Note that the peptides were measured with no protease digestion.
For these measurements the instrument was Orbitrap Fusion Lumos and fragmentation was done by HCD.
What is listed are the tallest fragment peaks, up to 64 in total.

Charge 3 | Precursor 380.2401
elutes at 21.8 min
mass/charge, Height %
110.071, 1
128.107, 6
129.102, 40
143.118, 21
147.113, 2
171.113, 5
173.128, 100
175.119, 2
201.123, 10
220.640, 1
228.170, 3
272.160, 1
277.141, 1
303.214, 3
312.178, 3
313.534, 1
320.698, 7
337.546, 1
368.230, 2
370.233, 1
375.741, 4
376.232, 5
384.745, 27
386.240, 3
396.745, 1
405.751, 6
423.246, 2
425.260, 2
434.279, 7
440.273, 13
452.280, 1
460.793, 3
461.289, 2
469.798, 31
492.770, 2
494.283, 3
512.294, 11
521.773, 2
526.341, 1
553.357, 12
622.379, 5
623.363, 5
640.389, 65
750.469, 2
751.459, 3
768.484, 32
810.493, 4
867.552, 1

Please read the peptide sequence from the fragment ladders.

The 3+ precursor ion, m/z 380.2401, has neutral mass 1137.698 Da.

y series (read from the C-terminus; start 19.018, water plus a proton):
y1 147.113: +128.095 = K
y2 303.214: +156.101 = R
y3 440.273: +137.059 = H
y4 553.357: +113.084 = L/I
y5 640.389: +87.032 = S
y6 768.484: +128.095 = K
y7 867.552: +99.068 = V
Subtracting the last y ion from MH+: 271.15 = an unresolved gap

b series read N-terminus first; origin at a proton (1.007):
b2 201.123: +200.116 = perhaps L/I + S, or T + V (order unknown)
b3 272.160: +71.037 = A

Combined: [gap 200.116]AVKSLHRK. These steps give only the mass of each gap. L is written for L/I.

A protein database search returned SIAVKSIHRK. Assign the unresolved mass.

SI weighs 200.116, for the gap of 200.116.
Whole peptide: calculated 1137.698 Da, measured 1137.698.

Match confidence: very strong, 99%
Ion assignments: 173.128 = a2, 640.389 = y5, 129.102 = y1-H2O, 768.484 = y6, 469.798 = y8^2, 384.745 = y6^2, 143.118 = internal AV-CO, 440.273 = y3, 553.357 = y4, 201.123 = b2, 434.279 = y7^2, 320.698 = y5^2, 376.232 = y6-NH3^2, 171.113 = internal AV, 622.379 = y5-H2O, 623.363 = y5-NH3, 375.741 = y6-H2O^2, 751.459 = y6-NH3, 386.240 = internal AVKS, 460.793 = y8-H2O^2, 303.214 = y2, 494.283 = internal SIHR, 228.170 = internal VK, 461.289 = y8-NH3^2, 750.469 = y6-H2O, 423.246 = y3-NH3, 147.113 = y1, 272.160 = b3, 526.341 = y9^2, 313.534 = y8^3, 867.552 = y7, 110.071 = immonium H, 220.640 = y3^2